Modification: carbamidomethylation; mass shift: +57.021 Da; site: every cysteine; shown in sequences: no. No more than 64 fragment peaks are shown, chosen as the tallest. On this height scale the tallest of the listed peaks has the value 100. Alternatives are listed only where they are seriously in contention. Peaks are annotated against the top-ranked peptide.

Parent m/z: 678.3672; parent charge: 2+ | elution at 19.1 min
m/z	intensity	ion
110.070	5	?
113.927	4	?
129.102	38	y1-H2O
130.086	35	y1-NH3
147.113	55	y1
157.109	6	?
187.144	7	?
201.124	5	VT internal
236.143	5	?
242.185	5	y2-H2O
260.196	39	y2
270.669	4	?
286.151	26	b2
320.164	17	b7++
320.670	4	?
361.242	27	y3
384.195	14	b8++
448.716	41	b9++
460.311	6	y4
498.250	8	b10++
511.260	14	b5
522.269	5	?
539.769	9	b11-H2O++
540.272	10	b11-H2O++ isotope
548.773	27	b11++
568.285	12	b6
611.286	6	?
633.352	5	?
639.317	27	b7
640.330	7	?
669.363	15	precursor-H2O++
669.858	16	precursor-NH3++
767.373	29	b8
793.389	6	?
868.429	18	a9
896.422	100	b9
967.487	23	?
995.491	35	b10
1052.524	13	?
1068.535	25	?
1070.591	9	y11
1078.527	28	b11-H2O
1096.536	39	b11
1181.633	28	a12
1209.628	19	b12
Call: REPGAGAQEVTLK, probability 0.99
Chemical formula: C57H98N18O20
Theoretical neutral mass: 1354.7205 Da
Bond coverage: 9 of 12
From protein: Protein FAM171A1 (FAM171A1, Q5VUB5)
Location: 25-37
Measured neutral mass: 1354.720 Da

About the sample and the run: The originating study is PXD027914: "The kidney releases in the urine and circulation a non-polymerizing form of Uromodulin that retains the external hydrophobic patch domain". Sample origin: Homo sapiens. Sample conditions: material: urine; method: Orbitrap Exploris 480, FAIMS 3 compensation voltages, 180 min gradient. Peptides were generated by digestion with trypsin. How were the ions fragmented? By HCD.